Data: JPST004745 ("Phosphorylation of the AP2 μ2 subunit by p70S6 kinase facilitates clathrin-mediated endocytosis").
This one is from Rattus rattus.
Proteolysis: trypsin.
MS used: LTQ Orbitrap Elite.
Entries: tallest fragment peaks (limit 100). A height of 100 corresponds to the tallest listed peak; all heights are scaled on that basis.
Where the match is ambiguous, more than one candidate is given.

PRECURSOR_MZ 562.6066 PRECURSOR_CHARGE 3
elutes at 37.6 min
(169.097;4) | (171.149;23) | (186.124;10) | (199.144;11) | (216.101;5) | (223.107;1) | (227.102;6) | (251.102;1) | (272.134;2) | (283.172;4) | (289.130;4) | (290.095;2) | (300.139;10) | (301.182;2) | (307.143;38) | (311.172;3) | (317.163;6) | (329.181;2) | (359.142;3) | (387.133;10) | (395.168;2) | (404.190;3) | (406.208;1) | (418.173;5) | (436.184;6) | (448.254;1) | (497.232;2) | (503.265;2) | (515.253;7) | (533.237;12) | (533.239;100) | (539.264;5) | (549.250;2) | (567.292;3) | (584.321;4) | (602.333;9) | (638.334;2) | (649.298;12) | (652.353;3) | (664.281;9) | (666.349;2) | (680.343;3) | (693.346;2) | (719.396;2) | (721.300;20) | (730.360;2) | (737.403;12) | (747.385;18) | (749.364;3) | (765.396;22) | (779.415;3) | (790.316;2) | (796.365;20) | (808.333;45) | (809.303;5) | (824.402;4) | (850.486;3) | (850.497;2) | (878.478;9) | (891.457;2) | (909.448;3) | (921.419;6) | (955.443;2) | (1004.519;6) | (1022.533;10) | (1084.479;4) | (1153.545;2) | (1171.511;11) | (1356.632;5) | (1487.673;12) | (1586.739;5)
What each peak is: y2+ = 307.143; y3+ = 436.184; y4+ = 533.239; y5+ = 664.281; y6+ = 721.300; y7+ = 808.333; y8+ = 921.419; y9+ = 1084.479; y10+ = 1171.511; y11+ = 1356.632; y12+ = 1487.673; y13+ = 1586.739; b2+ = 199.144; b5+ = 602.333; b6+ = 765.396; b7+ = 878.478; b9+ = 1022.533; y3-H2O+ = 418.173; y7-H2O+ = 790.316; b5-H2O+ = 584.321; b6-H2O+ = 747.385; b9-H2O+ = 1004.519; a2+ = 171.149; a6+ = 737.403; a7+ = 850.486; internal SY-CO = 223.107; internal PE = 227.102; internal SY = 251.102; internal MK(+57.02) = 317.163; internal PEC(+57.02) = 387.133; internal VMK(+57.02)S = 503.265
Interpretation: VVMK(+57.02)SYLSGMPEC(+57.02)K
Confidence: 0.85
Mods: carbamidomethylation on K4 and carbamidomethylation on C13 | Calculated mass: 1684.7987 Da | Protein match: AP-2 complex subunit mu (Ap2m1, P84092) | Residues: 200-213 | Residues whose order the peaks leave open: C13-K14